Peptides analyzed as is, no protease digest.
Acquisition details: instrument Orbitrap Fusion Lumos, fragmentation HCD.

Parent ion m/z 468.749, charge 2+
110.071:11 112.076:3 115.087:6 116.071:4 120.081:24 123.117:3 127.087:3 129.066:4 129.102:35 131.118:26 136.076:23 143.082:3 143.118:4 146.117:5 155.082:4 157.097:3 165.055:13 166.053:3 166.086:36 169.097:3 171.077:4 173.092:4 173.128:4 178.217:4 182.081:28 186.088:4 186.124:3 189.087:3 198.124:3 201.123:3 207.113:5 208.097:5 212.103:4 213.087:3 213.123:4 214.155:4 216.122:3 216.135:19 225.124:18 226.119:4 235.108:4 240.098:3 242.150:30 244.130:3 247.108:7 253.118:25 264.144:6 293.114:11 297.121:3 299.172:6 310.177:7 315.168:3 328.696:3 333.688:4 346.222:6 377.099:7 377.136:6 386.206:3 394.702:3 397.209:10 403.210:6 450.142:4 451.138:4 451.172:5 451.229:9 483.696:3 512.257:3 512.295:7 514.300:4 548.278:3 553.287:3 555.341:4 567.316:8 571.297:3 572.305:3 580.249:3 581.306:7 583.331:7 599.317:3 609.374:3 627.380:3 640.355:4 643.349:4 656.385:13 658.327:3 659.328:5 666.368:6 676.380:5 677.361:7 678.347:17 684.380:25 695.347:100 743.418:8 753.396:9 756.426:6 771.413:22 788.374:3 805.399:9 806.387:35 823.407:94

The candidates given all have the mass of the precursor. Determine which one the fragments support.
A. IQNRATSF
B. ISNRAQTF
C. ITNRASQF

Answer: A (IQNRATSF).

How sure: secure, 99%
Ions assigned:
ion	m/z
y1	166.086
y2	253.118
y5	581.306
y6	695.347
y7	823.407
b2	242.150
b4	512.295
b5	583.331
b6	684.380
b7	771.413
b7²⁺	386.206
y2-H2O	235.108
y7-H2O	805.399
y7-NH3	806.387
b2-NH3	225.124
b6-H2O	666.368
b6-H2O²⁺	333.688
b7-H2O	753.396
a2	214.155
a6	656.385
a7	743.418
internal AT-H2O	155.082
internal TS-H2O	171.077
internal AT	173.092
internal TS	189.087
imm. F	120.081